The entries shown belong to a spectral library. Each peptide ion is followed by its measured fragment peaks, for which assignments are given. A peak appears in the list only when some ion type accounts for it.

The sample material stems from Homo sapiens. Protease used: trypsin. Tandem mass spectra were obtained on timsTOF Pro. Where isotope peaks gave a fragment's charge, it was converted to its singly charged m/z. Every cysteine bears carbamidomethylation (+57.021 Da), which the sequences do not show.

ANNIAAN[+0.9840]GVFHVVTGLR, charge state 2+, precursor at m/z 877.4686
(300.125, 88) b3
(396.191, 24) b4-NH3
(446.273, 71) y4
(467.220, 65) b5-NH3
(538.256, 19) b6-NH3
(542.821, 34) y10 2+
(600.330, 26) y11 2+
(644.408, 70) y6
(662.372, 19) y13-H2O 2+
(709.331, 36) b8-H2O
(710.310, 23) b8-NH3
(781.469, 53) y7
(928.539, 45) y8
(1027.620, 27) y9
(1084.631, 100) y10
(1199.652, 67) y11
(1253.651, 25) y12-NH3
(1270.695, 54) y12
(1341.708, 61) y13
ID confidence: very high, 99%

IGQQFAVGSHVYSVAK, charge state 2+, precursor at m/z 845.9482
(299.172, 4) b3
(350.170, 3) int. VYS
(404.249, 8) y4
(427.228, 11) b4
(556.286, 3) b5-H2O
(567.318, 10) y5
(645.339, 17) b6
(666.387, 8) y6
(687.868, 5) y13-H2O 2+
(688.353, 10) y13-NH3 2+
(728.373, 3) b14-H2O 2+
(780.406, 6) y15-H2O 2+
(789.414, 4) y15 2+
(803.437, 4) y7
(837.445, 11) parent-NH3 2+
(890.479, 8) y8
(947.498, 52) y9
(1046.559, 11) y10
(1117.609, 23) y11
(1375.704, 5) y13-NH3
(1690.890, 100) parent
ID confidence: very high, 99%

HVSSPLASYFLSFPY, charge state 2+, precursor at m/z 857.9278
(279.131, 100) y2
(426.200, 15) y3
(471.734, 13) b9 2+
(621.336, 21) b6
(692.371, 37) b7
(761.399, 51) b8-H2O
(779.400, 44) b8
(914.467, 25) a9
(924.448, 43) b9-H2O
(942.469, 96) b9
(1089.544, 83) b10
(1202.625, 14) b11
(1271.637, 43) b12-H2O
(1304.658, 24) y11
(1418.715, 54) b13-H2O
ID confidence: very high, 99%